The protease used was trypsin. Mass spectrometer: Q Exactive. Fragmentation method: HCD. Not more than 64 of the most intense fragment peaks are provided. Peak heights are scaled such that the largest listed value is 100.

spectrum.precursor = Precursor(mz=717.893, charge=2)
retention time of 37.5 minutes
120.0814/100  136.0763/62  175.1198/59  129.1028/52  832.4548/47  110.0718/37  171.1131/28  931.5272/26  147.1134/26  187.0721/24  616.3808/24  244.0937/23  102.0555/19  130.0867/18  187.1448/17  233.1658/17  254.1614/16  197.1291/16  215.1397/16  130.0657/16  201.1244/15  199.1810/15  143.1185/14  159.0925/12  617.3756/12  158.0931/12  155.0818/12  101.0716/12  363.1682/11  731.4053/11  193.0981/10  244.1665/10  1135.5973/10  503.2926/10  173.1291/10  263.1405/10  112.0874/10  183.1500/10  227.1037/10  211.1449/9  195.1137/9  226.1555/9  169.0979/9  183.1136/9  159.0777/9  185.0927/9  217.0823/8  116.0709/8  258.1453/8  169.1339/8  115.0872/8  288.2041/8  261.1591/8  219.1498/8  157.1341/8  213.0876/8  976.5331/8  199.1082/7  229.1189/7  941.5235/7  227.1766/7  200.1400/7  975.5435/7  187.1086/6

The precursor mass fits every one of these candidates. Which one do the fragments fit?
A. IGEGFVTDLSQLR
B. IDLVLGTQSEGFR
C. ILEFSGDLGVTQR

Best fit: A

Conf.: 0.99
Assigned peaks: 101.0716 -> immonium Q | 102.0555 -> immonium E | 112.0874 -> immonium R-NH3 | 120.0814 -> immonium F | 143.1185 -> a2 | 158.0931 -> y1-NH3 | 171.1131 -> b2 | 175.1198 -> y1 | 244.0937 -> GEG internal | 288.2041 -> y2 | 503.2926 -> y4 | 616.3808 -> y5 | 731.4053 -> y6 | 832.4548 -> y7 | 931.5272 -> y8